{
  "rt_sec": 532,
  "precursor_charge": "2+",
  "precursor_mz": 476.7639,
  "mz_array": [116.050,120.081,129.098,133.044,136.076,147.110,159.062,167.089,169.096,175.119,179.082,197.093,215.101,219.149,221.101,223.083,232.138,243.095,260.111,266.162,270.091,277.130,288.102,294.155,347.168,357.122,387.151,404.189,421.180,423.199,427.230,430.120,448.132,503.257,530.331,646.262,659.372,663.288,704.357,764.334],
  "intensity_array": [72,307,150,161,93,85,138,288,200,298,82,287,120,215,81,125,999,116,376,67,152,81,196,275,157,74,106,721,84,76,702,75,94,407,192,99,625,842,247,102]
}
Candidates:
  VH[Carbamidomethyl]ELIER	probable, 90%
Modifications: carbamidomethylation on H2; Error: -0.6 ppm; Matched intensity: 23%; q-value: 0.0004; Protein match: Apolipoprotein B-100 (APOB, P04114); Position in protein: 2341-2347; Taxon: Homo sapiens; Order not fixed by the main ion series: L4-E6
Peak assignments: 175.119 = y1+ | 266.162 = a2+ | 294.155 = b2+ | 423.199 = b3+ | 427.230 = y6++ | 530.331 = y4+ | 659.372 = y5+

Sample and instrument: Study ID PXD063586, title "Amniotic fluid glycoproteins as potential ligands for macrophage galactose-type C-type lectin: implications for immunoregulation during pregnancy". Sample species: Homo sapiens. Recorded for this sample: material: amniotic fluid. Protease for the digest: trypsin. Analysis was carried out on Orbitrap Exploris 480.